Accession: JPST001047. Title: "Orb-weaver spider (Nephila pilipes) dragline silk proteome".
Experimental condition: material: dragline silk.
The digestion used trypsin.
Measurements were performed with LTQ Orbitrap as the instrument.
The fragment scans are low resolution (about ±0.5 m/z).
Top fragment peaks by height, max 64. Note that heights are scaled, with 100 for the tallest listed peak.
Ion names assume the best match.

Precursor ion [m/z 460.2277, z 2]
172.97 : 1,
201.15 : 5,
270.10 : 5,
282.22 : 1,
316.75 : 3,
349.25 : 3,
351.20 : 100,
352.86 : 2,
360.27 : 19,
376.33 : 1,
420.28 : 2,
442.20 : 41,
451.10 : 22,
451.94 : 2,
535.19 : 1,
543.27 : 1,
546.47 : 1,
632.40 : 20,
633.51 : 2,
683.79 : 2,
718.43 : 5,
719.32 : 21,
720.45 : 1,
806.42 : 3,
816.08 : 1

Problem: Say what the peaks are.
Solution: 349.25 y3 +SSR, 420.28 y4 +A, 632.40 y6 +PD, 316.75 y6²⁺, 719.32 y7 +S, 360.27 y7²⁺, 806.42 y8 +S, 201.15 b2 +LS, 351.20 y7-H2O²⁺, 270.10 b3-H2O, 451.10 precursor-H2O²⁺, 633.51 y6 13C, 720.45 y7 13C

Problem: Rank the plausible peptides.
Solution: {"LSSPDASSR": "99%"}

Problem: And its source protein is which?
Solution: Major ampullate spidroin 1D variant 1 (MaSp1D1, A0A8X6QZ34), residues 1252 to 1260.

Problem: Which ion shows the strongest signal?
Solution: Ion: y7-H2O²⁺. m/z: 351.20. Corresponds to the last 7 residues (SPDASSR), charge 2+ after loss of water.

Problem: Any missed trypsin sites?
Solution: Missed cleavages: none.

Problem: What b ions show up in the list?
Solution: b2.